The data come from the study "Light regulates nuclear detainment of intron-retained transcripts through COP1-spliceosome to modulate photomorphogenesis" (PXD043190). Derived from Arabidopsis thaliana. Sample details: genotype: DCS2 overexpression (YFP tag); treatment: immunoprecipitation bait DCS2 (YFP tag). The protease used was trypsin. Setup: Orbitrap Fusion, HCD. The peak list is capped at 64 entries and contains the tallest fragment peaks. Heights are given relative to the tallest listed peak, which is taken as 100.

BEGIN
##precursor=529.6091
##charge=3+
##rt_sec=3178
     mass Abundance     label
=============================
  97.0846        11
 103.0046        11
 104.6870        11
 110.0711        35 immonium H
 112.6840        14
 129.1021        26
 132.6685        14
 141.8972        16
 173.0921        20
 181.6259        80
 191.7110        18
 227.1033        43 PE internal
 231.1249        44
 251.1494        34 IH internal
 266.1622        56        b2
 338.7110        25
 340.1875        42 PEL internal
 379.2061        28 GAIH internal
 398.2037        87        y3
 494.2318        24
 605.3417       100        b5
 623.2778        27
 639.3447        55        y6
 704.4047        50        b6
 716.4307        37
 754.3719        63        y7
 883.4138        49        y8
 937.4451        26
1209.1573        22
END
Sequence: KHPELVEDGAIHIE (probable, 90%)
Modifications: none; Molecular formula: C70H111N19O23; Mass error: -2.9 ppm; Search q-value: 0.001